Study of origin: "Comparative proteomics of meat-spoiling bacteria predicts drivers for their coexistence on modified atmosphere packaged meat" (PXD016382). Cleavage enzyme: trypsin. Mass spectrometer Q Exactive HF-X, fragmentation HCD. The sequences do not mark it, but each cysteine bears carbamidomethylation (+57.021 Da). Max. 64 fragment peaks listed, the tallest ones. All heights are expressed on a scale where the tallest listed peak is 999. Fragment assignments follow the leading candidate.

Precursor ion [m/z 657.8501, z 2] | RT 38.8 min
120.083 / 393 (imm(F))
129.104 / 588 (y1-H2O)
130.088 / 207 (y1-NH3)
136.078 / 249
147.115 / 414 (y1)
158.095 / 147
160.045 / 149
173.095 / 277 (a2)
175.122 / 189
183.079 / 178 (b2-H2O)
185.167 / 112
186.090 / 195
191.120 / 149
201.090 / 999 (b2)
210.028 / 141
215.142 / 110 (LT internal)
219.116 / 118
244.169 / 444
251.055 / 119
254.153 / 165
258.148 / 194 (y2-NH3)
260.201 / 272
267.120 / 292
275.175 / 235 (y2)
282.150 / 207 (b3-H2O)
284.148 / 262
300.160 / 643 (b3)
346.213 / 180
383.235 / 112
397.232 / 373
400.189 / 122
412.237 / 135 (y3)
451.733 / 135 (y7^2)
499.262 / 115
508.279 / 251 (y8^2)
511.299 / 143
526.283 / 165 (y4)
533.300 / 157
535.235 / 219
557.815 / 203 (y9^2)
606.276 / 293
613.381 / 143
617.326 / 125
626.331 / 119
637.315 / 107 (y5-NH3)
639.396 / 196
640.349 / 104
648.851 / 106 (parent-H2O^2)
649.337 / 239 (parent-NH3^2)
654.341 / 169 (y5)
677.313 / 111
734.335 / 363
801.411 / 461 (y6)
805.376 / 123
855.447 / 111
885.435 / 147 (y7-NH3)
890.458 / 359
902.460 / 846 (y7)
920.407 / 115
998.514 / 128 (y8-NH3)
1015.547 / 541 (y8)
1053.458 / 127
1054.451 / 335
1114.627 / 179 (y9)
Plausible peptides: {"EAVLTFQNHQK": "very high"}
Modifications: none; Calculated monoisotopic mass: 1313.6728 Da; Error: +9.8 ppm; Explained intensity: 54%; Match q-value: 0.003; Protein match: DNA-binding response regulator (BTBSAS_60094, A0A1D2KG87); Taxon: Brochothrix thermosphacta; Neutral mass: 1313.686 Da